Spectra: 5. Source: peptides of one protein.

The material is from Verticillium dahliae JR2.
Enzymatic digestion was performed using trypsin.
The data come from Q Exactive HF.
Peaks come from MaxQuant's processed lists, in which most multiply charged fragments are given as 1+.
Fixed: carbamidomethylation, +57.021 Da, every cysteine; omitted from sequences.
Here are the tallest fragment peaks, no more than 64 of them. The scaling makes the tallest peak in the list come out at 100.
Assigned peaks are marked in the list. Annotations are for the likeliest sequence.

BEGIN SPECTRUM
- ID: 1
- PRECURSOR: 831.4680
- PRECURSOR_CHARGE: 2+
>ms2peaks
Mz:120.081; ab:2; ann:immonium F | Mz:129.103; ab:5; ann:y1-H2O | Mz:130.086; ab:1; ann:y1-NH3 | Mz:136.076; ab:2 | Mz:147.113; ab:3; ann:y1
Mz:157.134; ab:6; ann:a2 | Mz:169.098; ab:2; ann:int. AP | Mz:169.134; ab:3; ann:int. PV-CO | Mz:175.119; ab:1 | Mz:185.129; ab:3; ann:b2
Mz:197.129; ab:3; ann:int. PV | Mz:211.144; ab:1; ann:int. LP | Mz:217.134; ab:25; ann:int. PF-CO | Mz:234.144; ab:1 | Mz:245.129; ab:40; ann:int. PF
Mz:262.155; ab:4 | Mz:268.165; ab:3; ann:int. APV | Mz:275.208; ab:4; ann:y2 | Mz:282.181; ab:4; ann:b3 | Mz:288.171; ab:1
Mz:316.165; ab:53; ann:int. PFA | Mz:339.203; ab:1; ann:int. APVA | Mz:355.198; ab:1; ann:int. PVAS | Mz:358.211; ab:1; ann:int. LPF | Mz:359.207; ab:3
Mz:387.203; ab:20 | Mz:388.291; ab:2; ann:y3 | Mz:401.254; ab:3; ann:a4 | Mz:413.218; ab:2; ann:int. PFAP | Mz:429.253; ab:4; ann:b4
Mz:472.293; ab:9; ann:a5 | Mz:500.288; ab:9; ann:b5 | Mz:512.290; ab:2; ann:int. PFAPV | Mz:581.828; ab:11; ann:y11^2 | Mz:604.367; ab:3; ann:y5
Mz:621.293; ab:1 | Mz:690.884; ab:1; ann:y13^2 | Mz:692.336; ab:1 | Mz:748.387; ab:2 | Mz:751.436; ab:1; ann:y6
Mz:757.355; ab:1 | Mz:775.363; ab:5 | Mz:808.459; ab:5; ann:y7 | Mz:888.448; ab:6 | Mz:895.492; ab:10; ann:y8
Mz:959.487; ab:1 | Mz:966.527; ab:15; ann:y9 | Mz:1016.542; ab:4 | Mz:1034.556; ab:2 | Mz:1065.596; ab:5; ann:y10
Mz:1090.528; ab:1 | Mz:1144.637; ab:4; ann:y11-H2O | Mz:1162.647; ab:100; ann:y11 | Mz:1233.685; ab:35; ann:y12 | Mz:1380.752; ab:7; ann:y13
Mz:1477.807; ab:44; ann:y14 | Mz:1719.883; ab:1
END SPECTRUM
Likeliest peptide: ALPFAPVASGFSEIKK
P(correct): 99%

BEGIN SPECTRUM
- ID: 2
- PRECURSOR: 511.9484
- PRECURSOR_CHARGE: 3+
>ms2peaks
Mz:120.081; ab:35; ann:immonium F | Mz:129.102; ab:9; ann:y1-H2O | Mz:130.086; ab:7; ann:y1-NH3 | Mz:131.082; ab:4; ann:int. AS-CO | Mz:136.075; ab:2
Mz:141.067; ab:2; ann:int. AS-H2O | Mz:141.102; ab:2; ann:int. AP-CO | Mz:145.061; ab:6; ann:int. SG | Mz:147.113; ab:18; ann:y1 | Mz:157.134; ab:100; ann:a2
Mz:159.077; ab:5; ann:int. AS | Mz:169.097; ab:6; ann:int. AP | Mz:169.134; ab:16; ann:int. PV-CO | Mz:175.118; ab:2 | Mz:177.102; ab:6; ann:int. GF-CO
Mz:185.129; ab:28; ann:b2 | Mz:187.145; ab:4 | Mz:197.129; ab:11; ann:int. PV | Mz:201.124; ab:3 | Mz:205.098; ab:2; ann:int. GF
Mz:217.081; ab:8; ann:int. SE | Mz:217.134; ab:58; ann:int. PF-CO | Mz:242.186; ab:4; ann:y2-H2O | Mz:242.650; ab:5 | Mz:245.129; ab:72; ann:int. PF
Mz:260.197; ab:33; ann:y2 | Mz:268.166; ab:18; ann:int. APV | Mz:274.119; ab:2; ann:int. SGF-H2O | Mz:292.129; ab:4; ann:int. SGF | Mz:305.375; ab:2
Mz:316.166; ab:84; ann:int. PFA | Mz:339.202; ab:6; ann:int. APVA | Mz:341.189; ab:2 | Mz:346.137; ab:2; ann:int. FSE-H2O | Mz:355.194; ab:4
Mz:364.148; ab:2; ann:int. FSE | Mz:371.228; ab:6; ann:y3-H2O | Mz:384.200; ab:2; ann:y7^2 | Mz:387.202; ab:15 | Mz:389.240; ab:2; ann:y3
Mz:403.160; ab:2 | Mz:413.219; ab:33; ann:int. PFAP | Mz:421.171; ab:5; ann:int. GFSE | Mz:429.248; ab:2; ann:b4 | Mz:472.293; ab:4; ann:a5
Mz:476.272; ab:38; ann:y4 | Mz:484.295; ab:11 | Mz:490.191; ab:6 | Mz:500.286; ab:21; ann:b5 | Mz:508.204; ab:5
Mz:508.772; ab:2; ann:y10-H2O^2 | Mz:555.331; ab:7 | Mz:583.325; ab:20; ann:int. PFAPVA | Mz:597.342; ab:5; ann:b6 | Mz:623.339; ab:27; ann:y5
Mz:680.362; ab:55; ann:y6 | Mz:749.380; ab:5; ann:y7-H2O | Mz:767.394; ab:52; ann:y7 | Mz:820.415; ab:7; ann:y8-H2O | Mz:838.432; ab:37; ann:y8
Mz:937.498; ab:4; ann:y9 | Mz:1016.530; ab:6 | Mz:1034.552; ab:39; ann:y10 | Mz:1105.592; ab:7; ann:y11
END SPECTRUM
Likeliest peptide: ALPFAPVASGFSEIK
P(correct): 99%

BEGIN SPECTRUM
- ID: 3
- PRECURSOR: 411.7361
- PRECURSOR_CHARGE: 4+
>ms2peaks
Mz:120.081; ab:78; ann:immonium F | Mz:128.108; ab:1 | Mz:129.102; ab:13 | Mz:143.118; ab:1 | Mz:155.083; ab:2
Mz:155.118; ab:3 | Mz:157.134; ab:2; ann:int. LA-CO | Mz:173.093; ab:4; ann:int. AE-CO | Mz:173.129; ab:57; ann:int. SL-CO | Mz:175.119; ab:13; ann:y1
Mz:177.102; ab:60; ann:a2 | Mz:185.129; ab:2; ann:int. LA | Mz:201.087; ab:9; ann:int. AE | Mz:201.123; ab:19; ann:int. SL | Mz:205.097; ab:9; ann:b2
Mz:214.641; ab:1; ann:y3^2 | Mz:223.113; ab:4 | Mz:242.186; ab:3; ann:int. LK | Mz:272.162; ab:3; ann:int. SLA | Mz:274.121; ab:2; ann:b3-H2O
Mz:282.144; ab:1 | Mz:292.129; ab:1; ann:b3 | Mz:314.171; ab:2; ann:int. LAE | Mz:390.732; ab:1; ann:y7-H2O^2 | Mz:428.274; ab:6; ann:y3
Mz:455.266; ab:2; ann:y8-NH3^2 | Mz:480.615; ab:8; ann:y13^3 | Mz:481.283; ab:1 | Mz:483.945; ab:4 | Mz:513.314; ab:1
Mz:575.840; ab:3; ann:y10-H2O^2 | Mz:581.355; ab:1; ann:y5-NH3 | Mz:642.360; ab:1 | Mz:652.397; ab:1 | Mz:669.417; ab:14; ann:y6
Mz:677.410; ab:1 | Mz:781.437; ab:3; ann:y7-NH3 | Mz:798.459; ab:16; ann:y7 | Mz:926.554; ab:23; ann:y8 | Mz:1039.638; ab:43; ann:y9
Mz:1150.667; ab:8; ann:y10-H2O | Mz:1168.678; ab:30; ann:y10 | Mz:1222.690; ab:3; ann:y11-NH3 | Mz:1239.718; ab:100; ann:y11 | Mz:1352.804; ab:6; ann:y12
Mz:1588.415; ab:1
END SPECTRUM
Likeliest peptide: GFSLAELKEAGIPRR
P(correct): 99%

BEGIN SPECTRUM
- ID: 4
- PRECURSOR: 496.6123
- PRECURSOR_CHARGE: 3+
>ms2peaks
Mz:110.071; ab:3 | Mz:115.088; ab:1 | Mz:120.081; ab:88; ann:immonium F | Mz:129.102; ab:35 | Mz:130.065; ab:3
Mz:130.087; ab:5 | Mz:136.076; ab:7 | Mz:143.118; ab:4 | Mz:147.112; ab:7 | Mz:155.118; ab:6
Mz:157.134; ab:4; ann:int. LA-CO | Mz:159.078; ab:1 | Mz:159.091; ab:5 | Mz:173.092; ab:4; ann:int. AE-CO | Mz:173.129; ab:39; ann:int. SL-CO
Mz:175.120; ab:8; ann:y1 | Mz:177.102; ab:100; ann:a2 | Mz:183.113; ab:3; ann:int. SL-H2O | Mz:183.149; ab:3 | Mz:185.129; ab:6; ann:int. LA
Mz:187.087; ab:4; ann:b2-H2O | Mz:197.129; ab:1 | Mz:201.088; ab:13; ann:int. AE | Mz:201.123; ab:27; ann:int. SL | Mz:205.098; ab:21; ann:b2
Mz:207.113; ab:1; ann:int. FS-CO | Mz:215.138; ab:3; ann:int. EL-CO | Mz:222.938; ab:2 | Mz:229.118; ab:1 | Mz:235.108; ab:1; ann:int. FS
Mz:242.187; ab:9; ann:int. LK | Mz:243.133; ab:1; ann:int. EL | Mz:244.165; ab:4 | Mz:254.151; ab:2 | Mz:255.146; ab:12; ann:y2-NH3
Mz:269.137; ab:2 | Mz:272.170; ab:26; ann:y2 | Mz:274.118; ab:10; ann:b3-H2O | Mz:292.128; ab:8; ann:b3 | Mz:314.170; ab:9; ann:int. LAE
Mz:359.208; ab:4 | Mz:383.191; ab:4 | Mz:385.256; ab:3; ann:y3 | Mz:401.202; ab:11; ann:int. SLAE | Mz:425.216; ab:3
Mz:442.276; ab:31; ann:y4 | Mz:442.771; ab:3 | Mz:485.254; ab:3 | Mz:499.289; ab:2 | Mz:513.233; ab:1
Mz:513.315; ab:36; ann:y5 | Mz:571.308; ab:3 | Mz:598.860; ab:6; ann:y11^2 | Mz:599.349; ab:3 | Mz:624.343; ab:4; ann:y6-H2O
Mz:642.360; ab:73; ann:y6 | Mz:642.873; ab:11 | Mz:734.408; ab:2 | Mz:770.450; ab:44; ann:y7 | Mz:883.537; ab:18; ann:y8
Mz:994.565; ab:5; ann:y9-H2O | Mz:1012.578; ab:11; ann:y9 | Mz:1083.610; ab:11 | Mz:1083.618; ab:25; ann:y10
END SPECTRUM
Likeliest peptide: GFSLAELKEAGIPR
P(correct): 99%

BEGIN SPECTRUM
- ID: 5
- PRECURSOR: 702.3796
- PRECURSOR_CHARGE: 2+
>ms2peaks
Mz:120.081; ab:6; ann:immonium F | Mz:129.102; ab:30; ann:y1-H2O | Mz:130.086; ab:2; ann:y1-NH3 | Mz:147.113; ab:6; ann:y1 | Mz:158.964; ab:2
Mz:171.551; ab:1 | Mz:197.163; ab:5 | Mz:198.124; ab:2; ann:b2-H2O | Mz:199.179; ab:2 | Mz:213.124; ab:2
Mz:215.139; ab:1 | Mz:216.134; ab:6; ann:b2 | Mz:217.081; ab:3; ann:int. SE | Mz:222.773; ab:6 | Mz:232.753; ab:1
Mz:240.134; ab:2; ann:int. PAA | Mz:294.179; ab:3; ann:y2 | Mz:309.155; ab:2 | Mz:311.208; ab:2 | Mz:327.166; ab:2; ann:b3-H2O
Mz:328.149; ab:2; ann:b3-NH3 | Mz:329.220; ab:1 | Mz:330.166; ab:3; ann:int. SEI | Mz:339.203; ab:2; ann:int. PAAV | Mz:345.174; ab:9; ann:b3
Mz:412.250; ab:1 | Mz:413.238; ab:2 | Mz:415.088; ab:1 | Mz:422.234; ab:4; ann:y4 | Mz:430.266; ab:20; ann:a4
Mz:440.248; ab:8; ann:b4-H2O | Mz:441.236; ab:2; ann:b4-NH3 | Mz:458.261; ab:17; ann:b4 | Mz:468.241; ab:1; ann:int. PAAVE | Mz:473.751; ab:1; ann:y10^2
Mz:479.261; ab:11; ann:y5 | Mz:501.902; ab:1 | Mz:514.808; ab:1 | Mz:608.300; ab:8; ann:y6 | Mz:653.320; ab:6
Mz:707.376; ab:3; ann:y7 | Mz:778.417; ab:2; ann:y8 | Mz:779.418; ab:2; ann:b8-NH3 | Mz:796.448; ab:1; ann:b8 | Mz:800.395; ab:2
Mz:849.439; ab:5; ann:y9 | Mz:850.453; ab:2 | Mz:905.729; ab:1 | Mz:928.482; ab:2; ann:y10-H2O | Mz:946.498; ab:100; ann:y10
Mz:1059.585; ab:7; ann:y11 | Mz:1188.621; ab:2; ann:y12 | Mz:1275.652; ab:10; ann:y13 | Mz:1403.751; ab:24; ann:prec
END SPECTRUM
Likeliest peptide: KSEIPAAVEGGAFK
P(correct): 99%

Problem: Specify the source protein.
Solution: 60S ribosomal protein L13 (BJF96_g9689, A0A2J8E699).

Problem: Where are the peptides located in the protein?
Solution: GFSLAELKEAGIPR (74-87), GFSLAELKEAGIPRR (74-88), ALPFAPVASGFSEIK (155-169), ALPFAPVASGFSEIKK (155-170), KSEIPAAVEGGAFK (170-183).

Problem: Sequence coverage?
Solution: Covered: 44 of 214 residues = 21%.